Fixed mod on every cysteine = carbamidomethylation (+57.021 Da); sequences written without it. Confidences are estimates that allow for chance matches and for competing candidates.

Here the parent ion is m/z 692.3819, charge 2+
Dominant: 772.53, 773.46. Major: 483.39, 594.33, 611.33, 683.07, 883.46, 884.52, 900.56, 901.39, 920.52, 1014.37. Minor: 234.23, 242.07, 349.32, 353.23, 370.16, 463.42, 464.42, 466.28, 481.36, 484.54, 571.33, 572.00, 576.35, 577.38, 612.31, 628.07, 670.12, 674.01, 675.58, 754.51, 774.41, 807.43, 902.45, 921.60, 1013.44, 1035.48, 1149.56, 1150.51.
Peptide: GALQIQPVLDN(deam)SK
Confidence in the match: 90%
Alternative assignments: GALQIQPVLDNSK via the M+1 peak (confidence 5%)
Mods: deamidation on N11
Theoretical neutral mass: 1382.7405 Da
Precursor mass error: +6.3 ppm
Cleavages seen: 8 of 12
Protein: Carbohydrate-binding module family 13 protein (M408DRAFT_26567, A0A0C2WEV1)
Residues: 27-39
Protein's organism: Serendipita vermifera
Precursor neutral mass: 1382.749 Da
Residues the ladder does not order: G1-L3, P7-V8, S12-K13
Ions assigned under the best match: y2+ (234.23) | y3+ (349.32) | y5+ (577.38) | y7+ (773.46) | y8+ (901.39) | y9+ (1014.37) | y10++ (572.00) | b3+ (242.07) | b4+ (370.16) | b5+ (483.39) | b6+ (611.33) | b8+ (807.43) | b9+ (920.52) | b10+ (1035.48) | b11+ (1150.51) | b4-NH3+ (353.23) | b5-NH3+ (466.28) | b6-NH3+ (594.33) | b5+ isotope (484.54) | b6+ isotope (612.31) | y7+ isotope (774.41) | b9+ isotope (921.60)

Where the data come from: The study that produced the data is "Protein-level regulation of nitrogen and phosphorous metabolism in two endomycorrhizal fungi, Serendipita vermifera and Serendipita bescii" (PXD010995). Sample source (organism): Serendipita vermifera MAFF 305830. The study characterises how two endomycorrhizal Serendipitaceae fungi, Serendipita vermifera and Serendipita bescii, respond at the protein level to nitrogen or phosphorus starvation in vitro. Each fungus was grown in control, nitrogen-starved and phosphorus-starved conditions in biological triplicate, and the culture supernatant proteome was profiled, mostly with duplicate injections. enzyme=trypsin. Low-resolution MS/MS; allow 0.5 m/z on fragment masses.